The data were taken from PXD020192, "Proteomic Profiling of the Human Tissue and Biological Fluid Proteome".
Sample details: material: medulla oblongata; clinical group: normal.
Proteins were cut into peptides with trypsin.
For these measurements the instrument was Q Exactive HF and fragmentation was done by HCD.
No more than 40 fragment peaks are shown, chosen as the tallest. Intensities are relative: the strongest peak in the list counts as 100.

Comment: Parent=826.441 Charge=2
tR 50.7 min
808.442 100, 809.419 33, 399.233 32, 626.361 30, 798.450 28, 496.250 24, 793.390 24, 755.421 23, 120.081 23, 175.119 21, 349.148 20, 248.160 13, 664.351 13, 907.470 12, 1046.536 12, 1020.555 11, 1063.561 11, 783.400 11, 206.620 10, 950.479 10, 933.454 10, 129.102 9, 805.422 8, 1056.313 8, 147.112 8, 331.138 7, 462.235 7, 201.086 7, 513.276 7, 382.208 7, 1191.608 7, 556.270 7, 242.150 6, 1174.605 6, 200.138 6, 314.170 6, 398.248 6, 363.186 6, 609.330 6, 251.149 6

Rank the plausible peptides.
- FSNLQIRETSLDTK [confident, 99%]

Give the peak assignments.
IRE internal (399.23), y7+ (793.39), immonium F (120.08), b3+ (349.15), y2+ (248.16), y6+ (664.35), y1-H2O+ (129.10), y1+ (147.11), b3-H2O+ (331.14), b4+ (462.24), QIR internal (398.25), y3+ (363.19)

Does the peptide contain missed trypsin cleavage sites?
1, located after R7.